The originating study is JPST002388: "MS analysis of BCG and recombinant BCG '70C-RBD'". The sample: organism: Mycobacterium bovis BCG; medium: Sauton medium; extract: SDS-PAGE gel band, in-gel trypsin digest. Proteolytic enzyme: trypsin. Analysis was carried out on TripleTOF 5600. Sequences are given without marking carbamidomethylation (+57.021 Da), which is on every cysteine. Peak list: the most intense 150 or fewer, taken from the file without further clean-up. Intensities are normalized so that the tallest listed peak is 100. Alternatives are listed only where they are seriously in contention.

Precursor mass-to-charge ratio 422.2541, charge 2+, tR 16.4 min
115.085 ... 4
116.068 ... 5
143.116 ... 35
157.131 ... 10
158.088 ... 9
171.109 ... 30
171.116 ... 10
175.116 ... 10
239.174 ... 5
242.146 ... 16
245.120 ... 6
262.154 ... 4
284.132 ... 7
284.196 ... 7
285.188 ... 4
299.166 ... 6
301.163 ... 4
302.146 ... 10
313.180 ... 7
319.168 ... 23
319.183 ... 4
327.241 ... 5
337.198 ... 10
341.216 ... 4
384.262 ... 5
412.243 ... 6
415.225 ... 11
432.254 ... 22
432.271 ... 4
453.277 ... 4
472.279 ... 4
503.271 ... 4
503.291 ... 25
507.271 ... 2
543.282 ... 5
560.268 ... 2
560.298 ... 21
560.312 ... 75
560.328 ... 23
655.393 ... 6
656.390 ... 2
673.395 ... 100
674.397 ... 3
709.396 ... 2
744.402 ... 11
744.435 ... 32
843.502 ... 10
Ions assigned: 143.12 a2, 171.11 b2, 175.12 y1, 245.12 y2-NH3, 284.20 b3, 301.16 y3-H2O, 302.15 y3-NH3, 319.17 y3, 337.20 y7++, 341.22 b4, 415.23 y4-NH3, 432.25 y4, 503.29 y5, 543.28 y6-NH3, 560.31 y6, 655.39 y7-H2O, 656.39 y7-H2O 13C, 673.40 y7, 674.40 y7 13C, 744.44 y8, 843.50 p
Proposed peptide: VALGALGSR
How sure: very strong, 99%
Other possibilities: none found
Modifications: none; Formula: C36H66N12O11; Calculated monoisotopic mass: 842.4974 Da; Share of listed intensity explained: 70%; Bond coverage: 7 of 8; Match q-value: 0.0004